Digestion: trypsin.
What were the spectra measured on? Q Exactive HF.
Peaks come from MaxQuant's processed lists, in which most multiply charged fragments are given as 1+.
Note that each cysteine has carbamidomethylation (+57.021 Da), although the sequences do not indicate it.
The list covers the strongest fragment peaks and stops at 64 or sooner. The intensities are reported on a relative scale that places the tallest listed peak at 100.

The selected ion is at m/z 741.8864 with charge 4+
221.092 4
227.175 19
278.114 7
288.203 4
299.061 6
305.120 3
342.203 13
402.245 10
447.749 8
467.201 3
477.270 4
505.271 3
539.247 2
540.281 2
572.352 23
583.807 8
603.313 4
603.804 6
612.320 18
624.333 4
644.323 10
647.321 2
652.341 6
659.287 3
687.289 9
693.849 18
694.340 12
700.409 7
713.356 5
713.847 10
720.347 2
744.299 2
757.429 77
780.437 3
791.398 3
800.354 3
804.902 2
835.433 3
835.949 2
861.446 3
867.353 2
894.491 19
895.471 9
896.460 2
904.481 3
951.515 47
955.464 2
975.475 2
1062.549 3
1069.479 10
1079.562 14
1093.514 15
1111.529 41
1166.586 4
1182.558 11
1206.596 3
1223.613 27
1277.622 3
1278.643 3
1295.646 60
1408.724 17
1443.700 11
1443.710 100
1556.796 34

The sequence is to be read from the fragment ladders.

The precursor sits at m/z 741.8864 with charge 4+, so the neutral mass is 2963.516 Da.

y ions in order from the C-terminus, measured from water plus a proton (19.018):
y2 288.203: +269.185 = tentatively L/I + R, order unknown
y3 402.245: +114.042 = N
y5 572.352: +170.107 = tentatively A + V, or G + L/I, order unknown
y6 700.409: +128.057 = Q
y7 757.429: +57.020 = G
y8 894.491: +137.062 = H
y9 951.515: +57.024 = G
y10 1079.562: +128.047 = Q
y11 1166.586: +87.024 = S
y12 1223.613: +57.027 = G
y14 1443.710: +220.097 = tentatively G + Y, order unknown
y15 1556.796: +113.086 = L/I
Delta mass, final y ion to intact peptide (MH+): 1407.73 = a stretch of undetermined residues

b ladder, read from the N-terminal end, beginning with a proton (1.007):
b2 227.175: +226.168 = a mass that would fit L/I + L/I
b3 342.203: +115.028 = D
b4 505.271: +163.068 = Y
b5 652.341: +147.070 = F
b6 780.437: +128.096 = K
b7 895.471: +115.034 = D
b9 1111.529: +216.058 = tentatively D + T, or E + S, order unknown
b11 1295.646: +184.117 = tentatively A + L/I, order unknown
b12 1408.724: +113.078 = L/I

Reading, N- to C-terminus: [226.168]DYFKD[216.058][184.117]LL[220.097]GSQGHGQ[170.107]N[269.185] (unresolved stretches are given as masses). I and L are not distinguished.

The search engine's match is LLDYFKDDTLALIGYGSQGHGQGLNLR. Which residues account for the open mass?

LL accounts for the 226.168 gap (calc. 226.168).
DT accounts for the 216.058 gap (calc. 216.075).
LA accounts for the 184.117 gap (calc. 184.121).
GY accounts for the 220.097 gap (calc. 220.085).
GL accounts for the 170.107 gap (calc. 170.106).
LR accounts for the 269.185 gap (calc. 269.185).
The peptide's calculated mass is 2963.514 Da.

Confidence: 99%
Fragment assignments:
* 1443.710 = y_14
* 757.429 = y_7
* 1295.646 = b_11
* 951.515 = y_9
* 1111.529 = b_9
* 1556.796 = y_15
* 1223.613 = y_12
* 572.352 = y_5
* 227.175 = b_2
* 894.491 = y_8
* 693.849 = y_13^2
* 612.320 = y_12^2
* 1408.724 = b_12
* 1093.514 = b_9-H2O
* 1079.562 = y_10
* 342.203 = b_3
* 402.245 = y_3
* 713.847 = y_14-NH3^2
* 895.471 = b_7
* 447.749 = y_8^2
* 583.807 = y_11^2
* 700.409 = y_6
* 278.114 = int. GYG
* 603.804 = b_10-H2O^2
* 652.341 = b_5
* 713.356 = y_14-H2O^2
* 603.313 = y_12-H2O^2
* 221.092 = int. GY
* 1166.586 = y_11
* 288.203 = y_2
* 477.270 = a_4
* 1278.643 = b_11-NH3
* 780.437 = b_6
* 1206.596 = b_10-H2O
* 835.433 = y_16^2
* 1062.549 = y_10-NH3
* 505.271 = b_4
* 1277.622 = b_11-H2O
* 539.247 = int. LDYF
* 540.281 = y_10^2